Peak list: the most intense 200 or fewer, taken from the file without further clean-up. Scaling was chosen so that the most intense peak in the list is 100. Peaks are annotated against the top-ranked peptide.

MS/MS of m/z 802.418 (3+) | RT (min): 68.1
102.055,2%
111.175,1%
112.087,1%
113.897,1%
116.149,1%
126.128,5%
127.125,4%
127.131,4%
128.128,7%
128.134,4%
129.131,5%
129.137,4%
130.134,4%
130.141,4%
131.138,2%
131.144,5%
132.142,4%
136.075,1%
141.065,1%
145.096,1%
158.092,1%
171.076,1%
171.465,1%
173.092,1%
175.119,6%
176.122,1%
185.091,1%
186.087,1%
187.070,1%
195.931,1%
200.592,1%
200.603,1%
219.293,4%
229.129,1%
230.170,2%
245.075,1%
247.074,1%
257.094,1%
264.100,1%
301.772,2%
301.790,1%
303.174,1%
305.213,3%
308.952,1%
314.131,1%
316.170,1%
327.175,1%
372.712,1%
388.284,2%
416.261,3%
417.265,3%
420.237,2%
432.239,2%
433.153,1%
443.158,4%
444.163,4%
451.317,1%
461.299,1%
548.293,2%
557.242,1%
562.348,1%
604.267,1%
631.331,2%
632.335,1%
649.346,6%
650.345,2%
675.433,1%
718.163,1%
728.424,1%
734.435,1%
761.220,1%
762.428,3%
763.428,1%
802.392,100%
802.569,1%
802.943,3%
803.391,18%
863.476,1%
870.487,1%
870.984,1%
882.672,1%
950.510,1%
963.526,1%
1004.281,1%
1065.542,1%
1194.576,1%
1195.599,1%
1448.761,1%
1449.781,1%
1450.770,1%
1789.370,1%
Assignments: y2 264.100, b1 420.237, b2 548.293, b3 649.346, b4 762.428, b5 863.476, b6 950.510, b7 1065.542, b8 1194.576, b10²⁺ 870.487, y2-NH3 247.074, b3-H2O 631.331, a4 734.435, internal-TSDE 433.153, internal-EIK(tmtpro) 675.433, imm E 102.055, cleaved tag 305.213, tag reporter 126.128, tag reporter 127.125, tag reporter 127.131, tag reporter 128.128, tag reporter 128.134, tag reporter 129.131, tag reporter 129.137, tag reporter 130.134, tag reporter 130.141, tag reporter 131.138, tag reporter 131.144, tag reporter 132.142, b3-H2O 13C 632.335, b3 13C 650.345, b4 13C 763.428, b10²⁺ 13C 870.984
Match: (tmtpro)-DQTITSDEIK(tmtpro)ETTANM [high, 99%]
PTMs: a TMTpro tag on the N-terminus and a TMTpro tag on K10
Chemical formula: C88[13C]14H171N21[15N]4O38S
Monoisotopic mass: 2404.2289 Da
Explained intensity: 31%
Cleavages seen: 10 of 15
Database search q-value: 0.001
Neutral mass: 2404.232 Da
Residues the ladder does not order: I9-K10, E11-A14, N15-M16

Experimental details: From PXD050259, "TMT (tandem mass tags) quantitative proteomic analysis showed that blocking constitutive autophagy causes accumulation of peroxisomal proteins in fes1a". The material is from Arabidopsis thaliana. The sample: material: seedlings; medium: MS solid medium. Protein digestion was performed with trypsin. The spectra come from Q Exactive HF, and fragmentation was by HCD.